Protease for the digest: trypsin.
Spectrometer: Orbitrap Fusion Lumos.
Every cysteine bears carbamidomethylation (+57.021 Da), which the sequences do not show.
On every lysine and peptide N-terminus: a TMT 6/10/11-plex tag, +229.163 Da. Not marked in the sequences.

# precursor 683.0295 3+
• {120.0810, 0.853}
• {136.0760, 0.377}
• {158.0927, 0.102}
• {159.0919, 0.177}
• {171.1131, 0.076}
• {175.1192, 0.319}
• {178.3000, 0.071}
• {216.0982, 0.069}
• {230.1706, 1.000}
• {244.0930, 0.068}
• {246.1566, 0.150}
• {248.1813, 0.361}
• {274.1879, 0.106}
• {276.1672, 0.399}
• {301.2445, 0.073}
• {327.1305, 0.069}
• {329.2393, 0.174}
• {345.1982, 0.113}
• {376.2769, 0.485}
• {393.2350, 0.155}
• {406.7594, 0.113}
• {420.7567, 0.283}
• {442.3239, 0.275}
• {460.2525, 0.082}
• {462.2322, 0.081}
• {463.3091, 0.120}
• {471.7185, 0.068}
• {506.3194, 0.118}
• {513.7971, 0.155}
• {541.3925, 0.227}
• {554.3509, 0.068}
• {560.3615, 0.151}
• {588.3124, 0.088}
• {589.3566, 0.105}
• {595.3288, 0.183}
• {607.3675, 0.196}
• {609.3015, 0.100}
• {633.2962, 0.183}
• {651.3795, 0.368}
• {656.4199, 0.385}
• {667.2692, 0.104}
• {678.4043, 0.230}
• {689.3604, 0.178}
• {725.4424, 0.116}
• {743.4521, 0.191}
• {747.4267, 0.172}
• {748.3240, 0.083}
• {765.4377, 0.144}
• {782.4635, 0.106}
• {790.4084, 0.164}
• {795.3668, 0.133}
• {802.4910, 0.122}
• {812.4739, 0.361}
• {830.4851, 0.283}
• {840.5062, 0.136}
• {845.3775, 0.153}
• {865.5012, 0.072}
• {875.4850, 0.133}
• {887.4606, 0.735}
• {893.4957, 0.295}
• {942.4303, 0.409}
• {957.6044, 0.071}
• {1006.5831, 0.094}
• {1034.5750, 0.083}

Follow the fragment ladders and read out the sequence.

Precursor neutral mass is 2046.067 Da (m/z 683.0295, charge state 3+).

y series | from C-terminus | start H2O + H+ (19.018):
y1 175.1192: +156.1014 = R
y2 276.1672: +101.0480 = T
y 633.2962: +357.1290 = a gap, not read here
y 748.3240: +115.0278 = D
y 845.3775: +97.0535 = P
y 942.4303: +97.0528 = P
MH+ exceeds the last y ion by 1104.64, corresponding to a gap, not read here

Start at 1.007 (a proton) and follow the b series from the N-terminus:
b1 393.2350: +392.2277 = Y with the terminal +229.16
b2 506.3194: +113.0844 = L/I
b3 607.3675: +101.0481 = T
b4 678.4043: +71.0368 = A
b5 765.4377: +87.0334 = S
b6 893.4957: +128.0580 = Q
b7 1006.5831: +113.0874 = L/I

Across the two ladders, b 1006.5831 to the complement of y 942.4303: 99.07 = V

Result: YLTASQLVPPD[357.1290 Da]TR, incomplete where a mass is shown. I and L are not distinguished.

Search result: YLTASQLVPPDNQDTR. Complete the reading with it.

The gap of 357.1290 is NQD, calculated 357.128.
The whole peptide comes to 2046.058 Da, against 2046.067 measured.

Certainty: high, 99%
Interpreted peaks: {"175.1192": "y(1)", "276.1672": "y(2)", "633.2962": "y(5)", "748.3240": "y(6)", "845.3775": "y(7)", "942.4303": "y(8)", "471.7185": "y(8)²⁺", "393.2350": "b(1)", "506.3194": "b(2)", "607.3675": "b(3)", "678.4043": "b(4)", "765.4377": "b(5)", "893.4957": "b(6)", "1006.5831": "b(7)", "158.0927": "y(1)-NH3", "589.3566": "b(3)-H2O", "747.4267": "b(5)-H2O", "875.4850": "b(6)-H2O", "865.5012": "a(6)", "327.1305": "internal PDN", "667.2692": "internal PPDNQD", "136.0760": "imm(Y)", "230.1706": "tag ion"}